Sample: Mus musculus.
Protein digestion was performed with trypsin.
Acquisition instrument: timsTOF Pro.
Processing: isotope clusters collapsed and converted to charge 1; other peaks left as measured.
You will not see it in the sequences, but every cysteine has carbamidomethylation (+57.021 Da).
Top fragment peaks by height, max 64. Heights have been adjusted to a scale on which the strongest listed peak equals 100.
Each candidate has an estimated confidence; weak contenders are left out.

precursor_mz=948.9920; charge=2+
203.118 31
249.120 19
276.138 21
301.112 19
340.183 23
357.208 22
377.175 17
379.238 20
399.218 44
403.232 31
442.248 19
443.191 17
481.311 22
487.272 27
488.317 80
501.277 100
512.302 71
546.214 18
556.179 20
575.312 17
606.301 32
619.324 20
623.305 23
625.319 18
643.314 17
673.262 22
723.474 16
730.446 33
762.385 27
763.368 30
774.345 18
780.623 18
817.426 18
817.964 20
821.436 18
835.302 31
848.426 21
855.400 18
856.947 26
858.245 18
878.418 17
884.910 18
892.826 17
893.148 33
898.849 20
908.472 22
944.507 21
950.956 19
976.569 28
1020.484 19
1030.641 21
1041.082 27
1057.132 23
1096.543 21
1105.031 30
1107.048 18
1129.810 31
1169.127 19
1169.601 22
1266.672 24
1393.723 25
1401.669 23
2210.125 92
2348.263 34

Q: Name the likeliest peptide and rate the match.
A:
  LAAFTAGCEVFEILLSR - 99%

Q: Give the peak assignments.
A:
* 403.232 = b4
* 488.317 = y4
* 575.312 = b6
* 730.446 = y6
* 774.345 = b8-18
* 848.426 = y15-17^2
* 856.947 = y15^2
* 976.569 = y8
* 1020.484 = b10
* 1393.723 = y12

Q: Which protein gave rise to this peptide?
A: Dynein, axonemal, heavy chain 10 (Dnah10, D3YYQ8), residues 2935 to 2951.